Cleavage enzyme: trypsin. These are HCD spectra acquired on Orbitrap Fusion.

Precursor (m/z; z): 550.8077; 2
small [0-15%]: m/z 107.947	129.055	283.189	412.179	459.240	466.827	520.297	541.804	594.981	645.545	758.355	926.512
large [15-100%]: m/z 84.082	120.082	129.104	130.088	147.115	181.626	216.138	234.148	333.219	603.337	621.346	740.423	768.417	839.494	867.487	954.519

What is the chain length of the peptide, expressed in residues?
9 residues long.

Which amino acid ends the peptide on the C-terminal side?
K = lysine.

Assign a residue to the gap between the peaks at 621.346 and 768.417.
The interval measures 147.071 and matches phenylalanine (F), residue mass 147.068.

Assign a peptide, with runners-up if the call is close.
* RYTVTFVSK (0.99)

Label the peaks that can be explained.
768.417: b6, 234.148: y2, 839.494: a7, 867.487: b7, 120.082: imm F, 129.104: y1-18, 621.346: b5, 740.423: a6, 603.337: b5-18, 147.115: y1, 216.138: y2-18, 84.082: imm K-17, 130.088: y1-17, 954.519: b8, 333.219: y3, 926.512: y8-18, 520.297: b4